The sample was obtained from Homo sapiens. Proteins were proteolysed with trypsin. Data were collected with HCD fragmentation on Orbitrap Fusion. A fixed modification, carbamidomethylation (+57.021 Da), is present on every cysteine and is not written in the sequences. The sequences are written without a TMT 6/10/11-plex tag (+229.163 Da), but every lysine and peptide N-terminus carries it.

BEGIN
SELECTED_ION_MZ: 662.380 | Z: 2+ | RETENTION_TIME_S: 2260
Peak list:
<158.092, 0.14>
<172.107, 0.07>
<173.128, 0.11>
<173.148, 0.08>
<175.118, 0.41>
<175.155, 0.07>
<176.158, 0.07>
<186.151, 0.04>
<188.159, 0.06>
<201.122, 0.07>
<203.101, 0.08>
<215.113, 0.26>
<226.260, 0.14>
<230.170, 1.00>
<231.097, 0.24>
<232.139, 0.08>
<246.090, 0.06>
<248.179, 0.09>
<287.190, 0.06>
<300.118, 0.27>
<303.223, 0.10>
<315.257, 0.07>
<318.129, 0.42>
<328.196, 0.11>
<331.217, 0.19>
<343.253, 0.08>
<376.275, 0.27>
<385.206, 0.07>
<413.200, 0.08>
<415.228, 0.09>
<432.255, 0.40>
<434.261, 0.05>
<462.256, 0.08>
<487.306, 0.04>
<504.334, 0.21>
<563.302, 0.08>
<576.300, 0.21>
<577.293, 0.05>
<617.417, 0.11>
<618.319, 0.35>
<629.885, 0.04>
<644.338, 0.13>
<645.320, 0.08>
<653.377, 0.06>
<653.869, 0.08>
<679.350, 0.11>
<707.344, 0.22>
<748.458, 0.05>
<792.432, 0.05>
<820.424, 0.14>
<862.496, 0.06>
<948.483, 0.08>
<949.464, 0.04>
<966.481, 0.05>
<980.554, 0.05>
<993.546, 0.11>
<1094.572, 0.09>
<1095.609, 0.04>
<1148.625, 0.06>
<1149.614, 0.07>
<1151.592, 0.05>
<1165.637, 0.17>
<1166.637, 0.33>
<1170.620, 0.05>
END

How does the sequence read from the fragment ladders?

Precursor (2+) at m/z 662.380: neutral mass 1322.745 Da.

Take water plus a proton (19.018) as the start and read the y series from the C-terminus:
y1 376.275: +357.257 = K(+229.16)
y2 504.334: +128.059 = Q
y3 617.417: +113.083 = L/I
y4 748.458: +131.041 = M
y5 862.496: +114.038 = N
y6 993.546: +131.050 = M
Last y -> MH+ (whole peptide): 330.21 = T with the terminal +229.16

For the b series, read from the N-terminus and start from a proton (1.007):
b1 331.217: +330.210 = T with the terminal +229.16
b2 462.256: +131.039 = M
b3 576.300: +114.044 = N
b4 707.344: +131.044 = M
b5 820.424: +113.080 = L/I
b6 948.483: +128.059 = Q
Final b -> MH+ less water: 357.26 = K(+229.16)

The peptide in the match is TMNMIQK, at 1322.746 Da by calculation. The ladders do not distinguish L from I.

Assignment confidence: 99%
Annotated peaks:
376.275	y1
504.334	y2
617.417	y3
748.458	y4
862.496	y5
993.546	y6
331.217	b1
462.256	b2
576.300	b3
707.344	b4
820.424	b5
948.483	b6
487.306	y2-NH3
303.223	a1
434.261	a2
679.350	a4
792.432	a5
653.377	prec-H2O²⁺
653.869	prec-NH3²⁺
230.170	intact tag